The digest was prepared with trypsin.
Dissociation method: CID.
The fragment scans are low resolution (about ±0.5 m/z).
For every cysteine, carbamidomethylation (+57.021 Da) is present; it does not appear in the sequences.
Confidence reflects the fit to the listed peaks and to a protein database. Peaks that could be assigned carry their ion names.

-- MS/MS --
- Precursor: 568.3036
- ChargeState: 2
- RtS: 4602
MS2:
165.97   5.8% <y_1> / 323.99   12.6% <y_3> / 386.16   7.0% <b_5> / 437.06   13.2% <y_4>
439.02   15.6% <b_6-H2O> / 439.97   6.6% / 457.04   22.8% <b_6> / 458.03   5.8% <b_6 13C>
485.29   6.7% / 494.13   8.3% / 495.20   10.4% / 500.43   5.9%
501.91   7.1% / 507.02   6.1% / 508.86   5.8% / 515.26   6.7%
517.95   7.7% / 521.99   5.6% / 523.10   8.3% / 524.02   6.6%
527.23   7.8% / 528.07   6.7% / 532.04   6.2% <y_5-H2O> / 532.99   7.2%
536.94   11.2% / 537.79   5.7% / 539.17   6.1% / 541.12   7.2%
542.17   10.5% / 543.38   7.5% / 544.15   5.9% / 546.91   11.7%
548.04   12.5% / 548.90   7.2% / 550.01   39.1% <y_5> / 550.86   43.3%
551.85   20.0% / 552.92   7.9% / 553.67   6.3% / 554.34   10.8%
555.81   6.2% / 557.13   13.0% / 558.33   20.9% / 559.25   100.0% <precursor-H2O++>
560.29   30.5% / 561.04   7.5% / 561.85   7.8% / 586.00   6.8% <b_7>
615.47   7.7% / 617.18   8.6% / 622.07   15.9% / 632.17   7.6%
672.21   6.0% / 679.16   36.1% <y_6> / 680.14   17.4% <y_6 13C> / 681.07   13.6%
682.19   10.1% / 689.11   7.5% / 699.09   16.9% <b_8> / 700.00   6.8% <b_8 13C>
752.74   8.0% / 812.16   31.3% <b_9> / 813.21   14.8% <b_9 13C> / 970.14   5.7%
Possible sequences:
- GTGLGAEIIGTF (98%)
PTMs: none
Theoretical neutral mass: 1134.5921 Da
Neutral mass: 1134.593 Da
Stretches of unproven order: G1-G5, G10-T11